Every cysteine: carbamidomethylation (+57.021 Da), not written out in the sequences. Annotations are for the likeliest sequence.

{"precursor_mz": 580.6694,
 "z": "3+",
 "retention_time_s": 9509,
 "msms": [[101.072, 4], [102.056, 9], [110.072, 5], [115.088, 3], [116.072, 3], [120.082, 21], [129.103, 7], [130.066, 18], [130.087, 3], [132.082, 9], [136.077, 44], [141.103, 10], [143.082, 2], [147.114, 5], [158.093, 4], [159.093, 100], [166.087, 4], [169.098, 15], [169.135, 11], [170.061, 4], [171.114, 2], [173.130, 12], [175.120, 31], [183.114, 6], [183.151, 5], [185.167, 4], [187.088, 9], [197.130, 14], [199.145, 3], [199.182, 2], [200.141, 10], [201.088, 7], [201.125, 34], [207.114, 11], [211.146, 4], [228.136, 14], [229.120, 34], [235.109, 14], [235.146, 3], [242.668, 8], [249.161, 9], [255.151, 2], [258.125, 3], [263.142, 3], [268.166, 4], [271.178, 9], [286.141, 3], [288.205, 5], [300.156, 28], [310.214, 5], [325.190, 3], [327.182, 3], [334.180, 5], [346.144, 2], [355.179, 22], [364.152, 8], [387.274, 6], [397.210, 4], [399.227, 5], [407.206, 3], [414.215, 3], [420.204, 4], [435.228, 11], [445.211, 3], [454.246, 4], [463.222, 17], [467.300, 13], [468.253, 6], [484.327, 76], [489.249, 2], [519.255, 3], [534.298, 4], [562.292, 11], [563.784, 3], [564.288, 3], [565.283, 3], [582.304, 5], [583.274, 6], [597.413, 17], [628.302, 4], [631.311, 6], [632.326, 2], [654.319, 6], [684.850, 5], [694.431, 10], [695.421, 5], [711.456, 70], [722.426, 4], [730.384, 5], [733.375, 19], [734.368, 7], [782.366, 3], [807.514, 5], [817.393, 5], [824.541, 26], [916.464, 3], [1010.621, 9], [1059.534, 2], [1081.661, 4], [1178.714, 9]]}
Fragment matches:
mz,ion
175.120,y1 +R
288.205,y2 +I
387.274,y3 +V
484.327,y4 +P
242.668,y4++
597.413,y5 +L
711.456,y6 +N
824.541,y7 +L
1010.621,y8 +W
1081.661,y9 +A
1178.714,y10 +P
229.120,b2 +VE
300.156,b3 +A
463.222,b4 +Y
562.292,b5 +V
730.384,b7 +PA
916.464,b8 +W
158.093,y1-NH3
271.178,y2-NH3
467.300,y4-NH3
694.431,y6-NH3
807.514,y7-NH3
445.211,b4-H2O
201.125,a2
435.228,a4
534.298,a5
141.103,internal-PA-CO
169.098,internal-PA
169.135,internal-VP-CO
183.151,internal-LP-CO
197.130,internal-VP
200.141,internal-LN-CO
201.088,internal-EA
207.114,internal-AY-CO
211.146,internal-LP
228.136,internal-LN
235.109,internal-AY
235.146,internal-YV-CO
258.125,internal-AW
263.142,internal-YV
268.166,internal-VPA
310.214,internal-LPV
325.190,internal-NLP
334.180,internal-AYV
346.144,internal-EAY-H2O
355.179,internal-PAW
364.152,internal-EAY
414.215,internal-WLN
454.246,internal-VPAW
582.304,internal-PAWLN
102.056,immonium E
136.077,immonium Y
159.093,immonium W
Ranked matches:
1) VEAYVPAWLNLPVIR	near certain, 99%
PTMs: none
Chemical formula: C84H130N20O20
Theoretical neutral mass: 1738.9770 Da
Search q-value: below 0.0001
Protein's organism: Candida albicans
Observed mass: 1738.986 Da

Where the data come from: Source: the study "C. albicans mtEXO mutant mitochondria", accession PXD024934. The sample was taken from Candida albicans. Experimental condition: material: isolated mitochondria; extract: FASP trypsin digest. Proteins were subjected to digestion with trypsin. Fragment spectra were generated by HCD and measured on LTQ Orbitrap Elite.